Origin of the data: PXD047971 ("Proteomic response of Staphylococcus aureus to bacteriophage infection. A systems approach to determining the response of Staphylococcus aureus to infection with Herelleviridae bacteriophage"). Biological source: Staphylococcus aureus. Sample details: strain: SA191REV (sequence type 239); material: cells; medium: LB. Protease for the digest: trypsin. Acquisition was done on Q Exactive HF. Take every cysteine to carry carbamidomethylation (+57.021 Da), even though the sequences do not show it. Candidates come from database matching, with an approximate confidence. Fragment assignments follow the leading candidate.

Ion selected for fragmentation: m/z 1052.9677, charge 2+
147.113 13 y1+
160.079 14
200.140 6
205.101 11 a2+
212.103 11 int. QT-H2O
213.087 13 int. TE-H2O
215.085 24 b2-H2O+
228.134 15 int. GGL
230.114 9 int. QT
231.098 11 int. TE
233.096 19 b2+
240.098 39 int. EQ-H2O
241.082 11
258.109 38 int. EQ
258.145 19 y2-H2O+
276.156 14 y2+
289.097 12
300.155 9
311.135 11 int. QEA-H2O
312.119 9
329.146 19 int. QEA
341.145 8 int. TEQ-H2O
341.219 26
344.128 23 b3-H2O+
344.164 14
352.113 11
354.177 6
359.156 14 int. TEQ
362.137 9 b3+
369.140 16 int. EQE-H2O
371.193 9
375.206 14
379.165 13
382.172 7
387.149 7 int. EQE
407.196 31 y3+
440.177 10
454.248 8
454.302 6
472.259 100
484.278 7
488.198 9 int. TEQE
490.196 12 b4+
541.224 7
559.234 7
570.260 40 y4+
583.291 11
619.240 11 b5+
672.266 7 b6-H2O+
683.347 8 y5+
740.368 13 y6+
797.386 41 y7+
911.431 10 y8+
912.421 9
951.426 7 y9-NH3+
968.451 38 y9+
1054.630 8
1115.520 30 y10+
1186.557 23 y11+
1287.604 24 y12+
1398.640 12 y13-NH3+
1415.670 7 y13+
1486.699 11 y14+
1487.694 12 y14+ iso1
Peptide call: MTEQEAQTAFGNGGLYMEK
P(correct): 99%
Modifications: none; Monoisotopic mass: 2103.9241 Da; Precursor mass error: -1.6 ppm; Bonds covered: 17 of 18; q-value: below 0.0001; Observed mass: 2103.921 Da